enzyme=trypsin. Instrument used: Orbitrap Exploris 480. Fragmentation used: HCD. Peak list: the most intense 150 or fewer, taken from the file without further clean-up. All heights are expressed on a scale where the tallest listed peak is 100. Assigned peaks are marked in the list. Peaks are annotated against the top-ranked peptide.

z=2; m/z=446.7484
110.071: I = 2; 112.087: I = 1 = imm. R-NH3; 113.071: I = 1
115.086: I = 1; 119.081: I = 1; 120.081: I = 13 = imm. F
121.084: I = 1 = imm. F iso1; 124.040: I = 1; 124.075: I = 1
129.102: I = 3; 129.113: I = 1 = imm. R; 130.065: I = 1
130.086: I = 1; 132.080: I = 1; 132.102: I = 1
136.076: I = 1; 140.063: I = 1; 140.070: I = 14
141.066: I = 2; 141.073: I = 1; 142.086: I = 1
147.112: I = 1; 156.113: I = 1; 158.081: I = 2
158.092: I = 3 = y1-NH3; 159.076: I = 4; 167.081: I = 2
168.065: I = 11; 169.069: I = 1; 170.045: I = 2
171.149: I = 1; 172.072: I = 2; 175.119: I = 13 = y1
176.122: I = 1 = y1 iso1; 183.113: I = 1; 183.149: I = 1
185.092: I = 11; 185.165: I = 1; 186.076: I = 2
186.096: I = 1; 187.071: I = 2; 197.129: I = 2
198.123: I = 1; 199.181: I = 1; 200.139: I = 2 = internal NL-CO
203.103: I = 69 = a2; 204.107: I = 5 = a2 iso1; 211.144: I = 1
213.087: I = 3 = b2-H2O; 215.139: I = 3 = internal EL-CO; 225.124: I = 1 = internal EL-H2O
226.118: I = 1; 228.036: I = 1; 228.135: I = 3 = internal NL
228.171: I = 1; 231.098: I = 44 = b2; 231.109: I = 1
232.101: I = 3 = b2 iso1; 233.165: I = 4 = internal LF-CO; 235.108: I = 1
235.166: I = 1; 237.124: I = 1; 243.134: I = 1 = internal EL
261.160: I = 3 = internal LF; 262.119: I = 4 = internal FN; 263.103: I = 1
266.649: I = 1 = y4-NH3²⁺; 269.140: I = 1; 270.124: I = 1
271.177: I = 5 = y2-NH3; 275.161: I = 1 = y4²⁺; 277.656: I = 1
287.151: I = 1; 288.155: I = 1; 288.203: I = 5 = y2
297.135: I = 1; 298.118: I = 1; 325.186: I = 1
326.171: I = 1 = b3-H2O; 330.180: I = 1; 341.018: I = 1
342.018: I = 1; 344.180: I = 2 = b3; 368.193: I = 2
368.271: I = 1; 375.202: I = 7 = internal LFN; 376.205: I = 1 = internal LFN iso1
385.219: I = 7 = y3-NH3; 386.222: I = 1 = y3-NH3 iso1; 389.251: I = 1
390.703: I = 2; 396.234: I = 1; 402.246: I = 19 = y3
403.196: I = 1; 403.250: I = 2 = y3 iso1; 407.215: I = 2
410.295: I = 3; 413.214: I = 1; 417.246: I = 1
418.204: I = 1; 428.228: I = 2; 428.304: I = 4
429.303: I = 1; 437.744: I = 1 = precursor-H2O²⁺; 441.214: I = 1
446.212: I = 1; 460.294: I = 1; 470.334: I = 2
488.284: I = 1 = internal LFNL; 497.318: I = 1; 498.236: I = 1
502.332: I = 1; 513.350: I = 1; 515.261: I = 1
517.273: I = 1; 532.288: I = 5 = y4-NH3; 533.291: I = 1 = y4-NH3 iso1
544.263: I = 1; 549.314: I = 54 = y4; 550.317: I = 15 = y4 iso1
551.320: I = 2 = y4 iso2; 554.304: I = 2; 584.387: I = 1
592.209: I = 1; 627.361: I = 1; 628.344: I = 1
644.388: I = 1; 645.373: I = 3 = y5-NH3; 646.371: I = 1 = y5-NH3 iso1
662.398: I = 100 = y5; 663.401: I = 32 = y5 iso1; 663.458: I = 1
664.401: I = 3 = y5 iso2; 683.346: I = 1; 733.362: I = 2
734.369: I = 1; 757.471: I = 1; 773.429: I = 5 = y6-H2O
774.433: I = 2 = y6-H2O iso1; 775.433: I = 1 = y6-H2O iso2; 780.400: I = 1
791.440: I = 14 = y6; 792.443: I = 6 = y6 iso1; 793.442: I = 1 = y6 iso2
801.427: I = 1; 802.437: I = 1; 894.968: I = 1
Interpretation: TELFNLR
Match confidence: high, 99%
Modified residues: none
Formula: C40H65N11O12
Calculated mass: 891.4814 Da
Backbone bonds with an ion: 6 of 6
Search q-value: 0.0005
Source protein: Large ribosomal subunit protein uL29 (rpmC, A0A857DGM9)
Stretches of unproven order: none